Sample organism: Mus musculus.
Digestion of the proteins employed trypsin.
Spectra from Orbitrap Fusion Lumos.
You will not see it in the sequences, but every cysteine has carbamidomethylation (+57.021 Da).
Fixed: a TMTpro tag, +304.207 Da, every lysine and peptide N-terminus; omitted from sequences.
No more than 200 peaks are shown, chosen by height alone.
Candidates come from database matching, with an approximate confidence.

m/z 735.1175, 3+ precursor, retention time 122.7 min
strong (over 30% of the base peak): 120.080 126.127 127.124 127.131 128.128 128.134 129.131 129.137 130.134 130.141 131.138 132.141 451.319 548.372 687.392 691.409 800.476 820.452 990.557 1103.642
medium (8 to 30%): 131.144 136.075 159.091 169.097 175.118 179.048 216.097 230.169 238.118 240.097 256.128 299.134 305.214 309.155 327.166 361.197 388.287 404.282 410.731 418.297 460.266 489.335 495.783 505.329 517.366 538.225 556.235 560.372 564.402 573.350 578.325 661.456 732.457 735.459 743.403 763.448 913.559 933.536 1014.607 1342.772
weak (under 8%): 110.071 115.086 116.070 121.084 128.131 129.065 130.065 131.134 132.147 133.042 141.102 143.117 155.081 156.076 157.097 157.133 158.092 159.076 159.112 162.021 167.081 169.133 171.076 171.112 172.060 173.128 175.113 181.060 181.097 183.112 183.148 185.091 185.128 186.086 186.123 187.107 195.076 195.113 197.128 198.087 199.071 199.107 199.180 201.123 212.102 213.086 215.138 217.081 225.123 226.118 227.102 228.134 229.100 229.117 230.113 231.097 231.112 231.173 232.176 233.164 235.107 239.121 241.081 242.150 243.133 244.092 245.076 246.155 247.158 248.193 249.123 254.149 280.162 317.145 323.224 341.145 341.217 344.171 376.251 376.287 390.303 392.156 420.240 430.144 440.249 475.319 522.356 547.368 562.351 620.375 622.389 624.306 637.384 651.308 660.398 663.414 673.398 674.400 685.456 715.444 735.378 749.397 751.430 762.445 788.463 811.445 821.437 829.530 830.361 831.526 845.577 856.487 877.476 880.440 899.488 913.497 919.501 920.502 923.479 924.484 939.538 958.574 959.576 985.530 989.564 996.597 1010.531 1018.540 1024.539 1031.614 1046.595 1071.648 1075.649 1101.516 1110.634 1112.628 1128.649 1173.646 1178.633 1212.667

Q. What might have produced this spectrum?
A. LAAMELGLPASALLPK - firm

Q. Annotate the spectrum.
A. 126.13 = reporter; 127.12 = reporter; 127.13 = reporter; 128.13 = reporter; 128.13 = reporter; 128.13 = reporter; 129.13 = reporter; 129.14 = reporter; 130.13 = reporter; 130.14 = reporter; 131.13 = reporter; 131.14 = reporter; 131.14 = reporter; 132.14 = reporter; 132.15 = reporter; 212.10 = ASA-H2O internal; 230.11 = ASA internal; 238.12 = PAS-H2O internal; 239.12 = PAS-H2O internal isotope; 256.13 = PAS internal; 305.21 = cleaved tag; 327.17 = PASA internal; 390.30 = a1+; 418.30 = b1+; 440.25 = PASAL internal; 451.32 = y1+; 489.34 = b2+; 548.37 = y2+; 560.37 = b3+; 661.46 = y3+; 663.41 = a4+; 673.40 = b4-H2O+; 691.41 = b4+; 820.45 = b5+; 845.58 = y5+; 933.54 = b6+; 990.56 = b7+; 1075.65 = a8+; 1103.64 = b8+